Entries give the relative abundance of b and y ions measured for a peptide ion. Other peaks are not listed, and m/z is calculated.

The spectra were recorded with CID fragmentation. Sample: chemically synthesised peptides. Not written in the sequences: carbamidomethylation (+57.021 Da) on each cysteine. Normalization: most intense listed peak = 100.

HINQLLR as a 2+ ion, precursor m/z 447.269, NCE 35
175.119	5	y1
247.130	2	b4^2
251.150	31	b2
288.203	2	y2
303.672	1	b5^2
322.198	1	y5^2
360.214	1	b6^2
365.193	1	b3
378.740	1	y6^2
401.287	3	y3
493.252	2	b4
529.346	5	y4
606.336	4	b5
643.389	100	y5
719.420	6	b6
756.473	28	y6

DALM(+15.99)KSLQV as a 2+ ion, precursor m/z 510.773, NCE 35
187.071	5	b2
246.145	9	y2
288.147	1	b5^2
300.155	8	b3
359.229	8	y3
361.199	1	y6^2
388.205	4	b7^2
417.741	45	y7^2
446.261	4	y4
447.191	15	b4
452.234	100	b8^2
574.356	15	y5
575.286	9	b5
662.318	5	b6
721.391	22	y6
775.402	28	b7
834.475	3	y7
903.460	14	b8
905.512	1	y8

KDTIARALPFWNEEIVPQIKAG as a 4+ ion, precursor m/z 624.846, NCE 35
229.138	1	b6^3
244.129	1	b2
252.817	1	b7^3
265.153	1	b5^2
275.171	6	y3
290.512	1	b8^3
307.187	33	y6^2
343.203	1	b6^2
345.177	1	b3
356.721	7	y7^2
371.885	1	b10^3
378.722	1	b7^2
388.255	2	y4
413.263	1	y8^2
433.912	1	b11^3
435.264	3	b8^2
458.261	1	b4
471.926	1	b12^3
477.785	1	y9^2
483.790	1	b9^2
514.940	8	b13^3
516.314	3	y5
529.298	1	b5
542.306	1	y10^2
557.954	13	b14^3
599.327	1	y11^2
613.367	73	y6
628.672	3	b16^3
650.364	6	b11^2
661.023	1	b17^3
680.374	1	y18^3
685.399	1	b6
692.367	1	y12^2
703.709	4	b18^3
707.385	7	b12^2
712.435	13	y7
741.404	29	b19^3
751.751	1	y20^3
756.436	1	b7
765.901	1	y13^2
771.907	10	b13^2
784.102	8	b20^3
790.094	1	y21^3
814.428	1	y14^2
825.519	6	y8
836.428	71	b14^2
869.520	1	b8
892.970	100	b15^2
906.488	1	y16^2
942.504	62	b16^2
954.562	2	y9
966.573	1	b9
984.539	1	y17^2
1055.060	8	b18^2
1076.599	1	y19^2
1083.604	1	y10
1111.602	9	b19^2
1113.641	1	b10
1197.647	1	y11
1299.721	1	b11
1542.806	1	b13
1884.001	1	b16

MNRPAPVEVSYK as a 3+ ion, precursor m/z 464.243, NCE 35
147.113	2	y1
199.108	1	y3^2
201.600	2	b3^2
246.091	2	b2
248.642	2	y4^2
250.126	1	b4^2
285.644	20	b5^2
310.176	5	y2
313.163	2	y5^2
334.171	45	b6^2
362.697	1	y6^2
383.705	54	b7^2
397.208	18	y3
402.192	9	b3
411.224	75	y7^2
446.742	5	y8^2
448.226	59	b8^2
495.269	5	y9^2
496.277	33	y4
497.761	14	b9^2
499.245	5	b4
541.277	3	b10^2
570.282	56	b5
573.319	19	y10^2
622.808	3	b11^2
625.319	74	y5
630.341	100	y11^2
667.334	3	b6
724.388	20	y6
766.403	8	b7
821.440	18	y7
892.477	1	y8
895.445	3	b8
989.530	1	y9
994.514	1	b9

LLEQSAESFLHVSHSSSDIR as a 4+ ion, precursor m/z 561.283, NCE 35
175.119	5	y1
202.119	1	y3^2
227.175	43	b2
288.203	100	y2
289.151	18	y5^2
296.811	1	y8^3
332.667	2	y6^2
356.218	10	b3
375.520	4	y10^3
401.196	4	y7^2
403.230	1	y3
413.214	2	y11^3
444.712	6	y8^2
462.237	5	y12^3
484.277	11	b4
490.262	6	y4
491.248	20	y13^3
526.935	8	b14^3
534.262	23	y14^3
557.941	1	y15^3
562.776	1	y10^2
571.309	5	b5
577.294	10	y5
584.957	2	b16^3
586.952	59	y16^3
619.318	11	y11^2
628.320	4	b11^2
642.346	4	b6
664.326	9	y6
677.854	5	b12^2
690.004	1	b19^3
692.852	24	y12^2
721.370	4	b13^2
771.388	2	b7
789.899	6	b14^2
801.385	23	y7
833.415	1	b15^2
858.420	3	b8
876.931	1	b16^2
879.924	32	y16^2
888.417	3	y8
920.447	1	b17^2
977.961	1	b18^2
987.485	1	y9
1005.489	2	b9
1008.474	1	y18^2
1034.503	1	b19^2
1118.573	1	b10
1124.544	1	y10
1471.729	1	y13

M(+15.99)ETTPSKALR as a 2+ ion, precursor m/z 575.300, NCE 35
175.119	4	y1
277.085	21	b2
288.203	5	y2
336.214	10	y6^2
359.240	12	y3
378.133	9	b3
386.737	5	y7^2
396.184	1	b7^2
431.702	1	b8^2
437.261	20	y8^2
479.181	6	b4
487.335	3	y4
501.783	3	y9^2
576.233	1	b5
663.265	1	b6
671.420	100	y6
772.468	37	y7
791.360	1	b7
862.398	2	b8
873.515	48	y8
975.482	8	b9
1002.558	3	y9

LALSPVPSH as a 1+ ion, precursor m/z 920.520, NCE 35
298.213	1	b3
340.162	100	y3
385.245	5	b4
439.230	7	y4
482.297	5	b5
536.283	60	y5
581.366	26	b6
623.315	28	y6
678.419	4	b7
736.399	19	y7
765.451	20	b8
807.436	5	y8

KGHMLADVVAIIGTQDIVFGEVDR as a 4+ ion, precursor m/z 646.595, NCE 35
195.111	1	y3^2
213.453	1	b6^3
251.795	1	b7^3
284.157	1	b5^2
284.818	1	b8^3
288.143	4	y5^2
290.146	5	y2
319.676	3	b6^2
323.183	1	b3
341.520	1	b10^3
361.677	15	y6^2
377.189	1	b7^2
379.215	2	b11^3
389.214	9	y3
411.211	10	y7^2
416.909	5	b12^3
426.723	3	b8^2
435.916	2	b13^3
454.223	2	b4
469.599	8	b14^3
476.258	6	b9^2
511.776	24	b10^2
512.285	17	b15^3
518.257	16	y4
525.267	4	y9^2
550.628	13	b16^3
567.307	10	b5
568.318	66	b11^2
575.278	59	y5
588.322	28	b17^3
589.296	16	y10^2
624.860	100	b12^2
638.344	12	b6
639.820	3	y11^2
653.371	10	b13^2
668.331	30	y12^2
670.368	22	b19^3
689.375	16	b20^3
703.895	27	b14^2
722.347	58	y6
724.873	17	y13^2
732.389	17	b21^3
753.371	6	b7
765.412	20	b22^3
767.924	8	b15^2
781.415	13	y14^2
800.086	11	y22^3
803.754	12	b23^3
816.933	9	y15^2
821.415	25	y7
825.438	44	b16^2
852.440	6	b8
866.467	5	y16^2
881.980	59	b17^2
916.002	3	y17^2
931.514	63	b18^2
934.499	4	y8
951.508	2	b9
973.515	2	y18^2
1022.545	5	b10
1033.559	2	b20^2
1049.526	4	y9
1065.576	1	y20^2
1098.080	1	b21^2
1131.096	1	y21^2
1135.629	3	b11
1147.614	1	b22^2
1177.585	1	y10
1248.713	1	b12
1305.735	1	b13
1335.654	1	y12
1448.738	1	y13
1649.868	1	b16